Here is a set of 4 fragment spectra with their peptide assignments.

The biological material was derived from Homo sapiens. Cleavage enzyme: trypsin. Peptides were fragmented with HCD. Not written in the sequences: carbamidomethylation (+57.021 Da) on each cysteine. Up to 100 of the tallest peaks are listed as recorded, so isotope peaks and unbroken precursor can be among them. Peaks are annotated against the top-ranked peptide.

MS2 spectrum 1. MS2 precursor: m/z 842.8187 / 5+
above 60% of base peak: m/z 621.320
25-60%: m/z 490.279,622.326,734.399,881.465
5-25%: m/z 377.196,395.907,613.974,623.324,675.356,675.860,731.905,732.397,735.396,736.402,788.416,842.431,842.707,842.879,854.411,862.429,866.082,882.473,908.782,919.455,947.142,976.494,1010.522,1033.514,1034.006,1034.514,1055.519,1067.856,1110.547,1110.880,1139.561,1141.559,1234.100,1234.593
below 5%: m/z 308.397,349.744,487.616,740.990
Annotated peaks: y3 = 377.196 | y4 = 490.279 | y5 = 621.320 | y6 = 734.399 | y7 = 881.465 | y8 = 1010.522 | y9 = 1139.561 | b11++ = 675.356 | b12++ = 731.905 | b15++ = 919.455 | b17++ = 1033.514 | b21++ = 1234.100 | b13-H2O++ = 788.416 | y5 iso1 = 622.326 | y5 iso2 = 623.324 | b11++ iso1 = 675.860 | y6 iso1 = 735.396 | y6 iso2 = 736.402 | y7 iso1 = 882.473 | b21++ iso1 = 1234.593
Ranking:
1. KENKNEKVIEHIMEDLDTNADKQLSFEEFIMLMAR isolated at M+1 (prob. 90%)

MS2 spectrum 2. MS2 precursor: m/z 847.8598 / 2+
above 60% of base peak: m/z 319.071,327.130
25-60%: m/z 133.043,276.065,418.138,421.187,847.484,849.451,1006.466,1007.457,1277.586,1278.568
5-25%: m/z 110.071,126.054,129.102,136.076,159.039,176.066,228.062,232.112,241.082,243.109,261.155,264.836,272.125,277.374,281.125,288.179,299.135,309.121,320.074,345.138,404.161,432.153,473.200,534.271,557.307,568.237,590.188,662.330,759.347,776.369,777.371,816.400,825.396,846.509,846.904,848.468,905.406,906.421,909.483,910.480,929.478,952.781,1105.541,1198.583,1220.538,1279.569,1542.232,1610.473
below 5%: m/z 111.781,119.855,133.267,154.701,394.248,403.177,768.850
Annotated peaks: y2 = 261.155 | y3 = 421.187 | y4 = 534.271 | y5 = 662.330 | y6 = 776.369 | y7 = 905.406 | y8 = 1006.466 | y9 = 1105.541 | y10 = 1220.538 | y11 = 1277.586 | y13++ = 768.850 | b1 = 159.039 | b2 = 319.071 | b3 = 418.138 | b5 = 590.188 | y1-H2O = 129.102 | y3-H2O = 403.177 | y3-NH3 = 404.161 | y6-NH3 = 759.347 | int(NQ) = 243.109 | int(VGD) = 272.125 | int(TEN-H2O) = 327.130 | int(TEN) = 345.138 | int(CVGD) = 432.153 | int(TENQ) = 473.200 | imm C(cam) = 133.043 | b2 iso1 = 320.074 | y6 iso1 = 777.371
Ranking:
1. [+43.0058]-DCVGDVTENQICNK (prob. 99%)

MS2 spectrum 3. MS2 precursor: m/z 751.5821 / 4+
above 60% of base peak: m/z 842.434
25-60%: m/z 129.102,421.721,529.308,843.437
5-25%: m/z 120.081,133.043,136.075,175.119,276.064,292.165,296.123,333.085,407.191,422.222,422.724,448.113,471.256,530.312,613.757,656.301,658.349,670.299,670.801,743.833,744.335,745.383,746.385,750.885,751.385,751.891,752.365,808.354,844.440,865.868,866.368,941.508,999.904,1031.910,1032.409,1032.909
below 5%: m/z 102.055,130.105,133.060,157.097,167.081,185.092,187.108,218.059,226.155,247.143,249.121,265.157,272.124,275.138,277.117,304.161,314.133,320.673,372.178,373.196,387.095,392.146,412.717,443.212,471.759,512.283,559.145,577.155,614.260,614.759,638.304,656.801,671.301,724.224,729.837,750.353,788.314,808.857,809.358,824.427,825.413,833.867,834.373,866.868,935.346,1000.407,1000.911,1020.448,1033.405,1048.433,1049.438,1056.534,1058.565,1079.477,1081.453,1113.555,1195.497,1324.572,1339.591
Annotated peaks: y1 = 175.119 | y2 = 304.161 | y4 = 529.308 | y4++ = 265.157 | y5 = 658.349 | y6 = 745.383 | y6++ = 373.196 | y7 = 842.434 | y7++ = 421.721 | y8 = 941.508 | y8++ = 471.256 | y9 = 1056.534 | y10 = 1113.555 | b2 = 292.165 | b3 = 407.191 | b9 = 1079.477 | b10++ = 613.757 | b11 = 1339.591 | b11++ = 670.299 | b12++ = 743.833 | b13++ = 808.354 | b14++ = 865.868 | b17++ = 1031.910 | y4-NH3 = 512.283 | y5-H2O++ = 320.673 | y7-H2O = 824.427 | y7-NH3 = 825.413 | y7-H2O++ = 412.717 | b2-NH3 = 275.138 | int(PS-CO) = 157.097 | int(PS-H2O) = 167.081 | int(PS) = 185.092 | int(CG) = 218.059 | int(PK) = 226.155 | int(FE-CO) = 249.121 | int(GDV) = 272.124 | int(DC) = 276.064 | int(FE) = 277.117 | int(PSE-H2O) = 296.123 | int(PSE) = 314.133 | int(DCG) = 333.085 | int(FED) = 392.146 | int(DCGD) = 448.113 | imm E = 102.055 | imm F = 120.081 | imm C(cam) = 133.043 | imm Y = 136.075 | y7++ iso1 = 422.222 | y7++ iso2 = 422.724 | y8++ iso1 = 471.759 | y4 iso1 = 530.312 | b10++ iso1 = 614.260 | b10++ iso2 = 614.759 | b11++ iso1 = 670.801 | b11++ iso2 = 671.301 | b12++ iso1 = 744.335 | y6 iso1 = 746.385 | b13++ iso1 = 808.857 | b13++ iso2 = 809.358 | y7 iso1 = 843.437 | y7 iso2 = 844.440 | b14++ iso1 = 866.368 | b14++ iso2 = 866.868 | b17++ iso1 = 1032.409 | b17++ iso2 = 1032.909 | b17++ iso3 = 1033.405
Ranking:
1. YKDSAQRDDM[+15.9949]IFEDCGDVPSEPKER (prob. 98%)

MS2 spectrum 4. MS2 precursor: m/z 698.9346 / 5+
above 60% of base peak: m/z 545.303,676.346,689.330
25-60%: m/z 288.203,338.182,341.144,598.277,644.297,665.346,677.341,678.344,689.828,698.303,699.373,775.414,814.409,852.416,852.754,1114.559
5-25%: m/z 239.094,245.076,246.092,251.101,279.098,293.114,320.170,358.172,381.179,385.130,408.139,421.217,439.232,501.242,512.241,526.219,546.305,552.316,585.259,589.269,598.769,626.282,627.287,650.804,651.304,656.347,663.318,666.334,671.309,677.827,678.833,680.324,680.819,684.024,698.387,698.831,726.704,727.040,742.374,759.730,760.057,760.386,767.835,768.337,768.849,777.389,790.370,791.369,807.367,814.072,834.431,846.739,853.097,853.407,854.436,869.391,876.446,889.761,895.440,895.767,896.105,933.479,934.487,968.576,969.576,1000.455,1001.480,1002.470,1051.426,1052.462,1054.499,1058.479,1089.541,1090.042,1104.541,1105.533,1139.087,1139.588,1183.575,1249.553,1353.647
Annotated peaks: y2 = 288.203 | y5 = 545.303 | y6 = 676.346 | y7 = 775.414 | y8 = 876.446 | y9 = 933.479 | y11 = 1104.541 | y20++ = 1089.541 | y20+++ = 726.704 | y21++ = 1139.087 | y21+++ = 759.730 | y22+++ = 814.072 | y23+++ = 852.416 | y24+++ = 895.440 | y27+++ = 1002.470 | b3 = 358.172 | b6 = 644.297 | b7 = 807.367 | b9 = 1051.426 | b9++ = 526.219 | b22+++ = 853.407 | b3-NH3 = 341.144 | b6-H2O = 626.282 | int(ED) = 245.076 | int(DY-CO) = 251.101 | int(DY) = 279.098 | int(YE) = 293.114 | int(YED) = 408.139 | y5 iso1 = 546.305 | b6-H2O iso1 = 627.287 | y20+++ iso1 = 727.040 | y21+++ iso1 = 760.057 | y21+++ iso2 = 760.386 | y22+++ iso1 = 814.409 | y23+++ iso1 = 852.754 | y24+++ iso1 = 895.767 | y24+++ iso2 = 896.105 | y9 iso1 = 934.487 | y20++ iso1 = 1090.042 | y21++ iso1 = 1139.588
Ranking:
1. NKDQGTYEDYVEGLRVFDKEGNGTVMGAEIR (prob. 99%)